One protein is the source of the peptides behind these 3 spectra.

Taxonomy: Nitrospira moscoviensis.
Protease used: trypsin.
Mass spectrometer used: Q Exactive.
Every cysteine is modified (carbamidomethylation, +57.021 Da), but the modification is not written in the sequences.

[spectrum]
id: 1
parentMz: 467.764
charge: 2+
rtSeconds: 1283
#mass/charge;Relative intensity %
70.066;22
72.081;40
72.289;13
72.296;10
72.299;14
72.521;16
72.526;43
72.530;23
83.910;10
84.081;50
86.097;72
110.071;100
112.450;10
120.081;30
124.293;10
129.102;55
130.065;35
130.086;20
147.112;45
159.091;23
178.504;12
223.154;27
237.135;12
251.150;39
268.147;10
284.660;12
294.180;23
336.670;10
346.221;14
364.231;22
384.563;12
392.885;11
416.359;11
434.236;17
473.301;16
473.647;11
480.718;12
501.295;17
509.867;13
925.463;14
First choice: HLLHWTK
How sure: 90%
Peak annotations: Imm-K-NH3 (84.081), Imm-L/I (86.097), Imm-H (110.071), y1-H2O (129.102), y1-NH3 (130.086), y1 (147.112), Imm-W (159.091), a2 (223.154), b2 (251.150), b3-H2O (346.221), b3 (364.231), y3 (434.236), b4 (501.295)

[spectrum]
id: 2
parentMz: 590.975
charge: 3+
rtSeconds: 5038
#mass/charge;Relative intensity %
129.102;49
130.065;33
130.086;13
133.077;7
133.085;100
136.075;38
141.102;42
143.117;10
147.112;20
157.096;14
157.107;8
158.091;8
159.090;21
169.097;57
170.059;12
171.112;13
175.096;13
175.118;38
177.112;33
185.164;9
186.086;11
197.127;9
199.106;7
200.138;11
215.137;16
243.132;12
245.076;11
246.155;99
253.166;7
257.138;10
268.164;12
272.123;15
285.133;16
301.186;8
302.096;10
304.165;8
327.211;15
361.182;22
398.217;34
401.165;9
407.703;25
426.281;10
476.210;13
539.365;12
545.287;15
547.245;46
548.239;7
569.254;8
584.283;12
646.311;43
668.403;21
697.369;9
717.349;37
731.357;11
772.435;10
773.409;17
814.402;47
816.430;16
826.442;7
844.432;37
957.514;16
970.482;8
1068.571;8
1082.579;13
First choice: LFHFIDALPAVADDAR
How sure: 99%
Peak annotations: y1-H2O (157.107), y1-NH3 (158.091), y1 (175.118), y2 (246.155), internal PAV (268.164), internal ADD (302.096), y3 (361.182), b3 (398.217), internal VADD (401.165), y8++ (407.703), y4 (476.210), b4 (545.287), y5 (547.245), internal PAVADD (569.254), y6 (646.311), y7 (717.349), y8 (814.402), b7 (844.432), b8 (957.514)

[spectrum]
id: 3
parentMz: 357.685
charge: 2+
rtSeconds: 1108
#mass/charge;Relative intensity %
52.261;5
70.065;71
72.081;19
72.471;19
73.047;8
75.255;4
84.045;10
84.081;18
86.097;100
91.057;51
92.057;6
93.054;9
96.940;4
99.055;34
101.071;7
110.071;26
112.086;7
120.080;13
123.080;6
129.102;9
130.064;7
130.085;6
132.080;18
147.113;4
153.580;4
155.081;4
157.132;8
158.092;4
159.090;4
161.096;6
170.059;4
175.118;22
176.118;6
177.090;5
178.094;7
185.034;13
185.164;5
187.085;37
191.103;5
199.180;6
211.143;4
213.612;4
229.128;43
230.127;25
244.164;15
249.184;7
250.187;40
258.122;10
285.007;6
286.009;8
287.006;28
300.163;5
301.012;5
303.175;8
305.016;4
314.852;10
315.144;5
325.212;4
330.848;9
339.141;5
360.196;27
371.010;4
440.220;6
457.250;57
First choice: AWPGAGR
How sure: 95%
Peak annotations: Imm-P (70.065), Imm-R-NH3 (112.086), y1-NH3 (158.092), Imm-W (159.090), y1 (175.118), y5++ (229.128), a2 (230.127), b2 (258.122), y3 (303.175), y4 (360.196), y5-NH3 (440.220), y5 (457.250)

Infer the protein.
Bifunctional protein PutA (putA, A0A0K2GCA8).

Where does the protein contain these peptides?
LFHFIDALPAVADDAR (69-84), AWPGAGR (193-199), HLLHWTK (303-309).

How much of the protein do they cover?
They cover 3% of the protein, 30 of its 999 residues.